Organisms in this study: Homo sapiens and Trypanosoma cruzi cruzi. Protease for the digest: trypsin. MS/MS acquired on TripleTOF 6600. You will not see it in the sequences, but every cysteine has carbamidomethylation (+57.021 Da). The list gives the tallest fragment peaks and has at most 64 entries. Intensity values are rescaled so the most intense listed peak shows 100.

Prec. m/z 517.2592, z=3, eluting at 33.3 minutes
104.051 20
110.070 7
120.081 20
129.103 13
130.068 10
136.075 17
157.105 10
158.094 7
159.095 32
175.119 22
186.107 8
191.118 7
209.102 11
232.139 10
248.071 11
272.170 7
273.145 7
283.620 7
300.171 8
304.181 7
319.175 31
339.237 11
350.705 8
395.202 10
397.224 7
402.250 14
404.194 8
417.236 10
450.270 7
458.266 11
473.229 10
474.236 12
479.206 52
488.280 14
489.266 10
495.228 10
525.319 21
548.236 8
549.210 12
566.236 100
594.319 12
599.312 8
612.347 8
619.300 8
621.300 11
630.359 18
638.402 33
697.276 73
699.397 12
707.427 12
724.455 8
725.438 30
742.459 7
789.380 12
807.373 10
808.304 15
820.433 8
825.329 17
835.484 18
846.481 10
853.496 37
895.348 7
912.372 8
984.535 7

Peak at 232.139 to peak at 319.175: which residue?
Measured gap 87.036 versus residue mass 87.032: a match to serine (S).

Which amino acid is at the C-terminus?
Arginine, symbol R.

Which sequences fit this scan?
KPIWLSQMSCSGR
P(correct): 0.99

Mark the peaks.
104.051 imm M; 158.094 y1-NH3; 175.119 y1; 232.139 y2; 248.071 internal-SC; 283.620 y5²⁺; 300.171 internal-IW; 319.175 y3; 339.237 b3; 397.224 internal-PIW; 479.206 y4; 525.319 b4; 549.210 y5-NH3; 566.236 y5; 638.402 b5; 697.276 y6; 707.427 b6-H2O; 725.438 b6; 808.304 y7-NH3; 825.329 y7; 835.484 b7-H2O; 853.496 b7; 895.348 y8-NH3; 912.372 y8; 984.535 b8

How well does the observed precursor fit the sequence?
m/z (calc) = 517.2586; error = +1.1 ppm.

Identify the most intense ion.
What appears at m/z 566.236 is y5, namely the last 5 residues (SCSGR), charge 1+.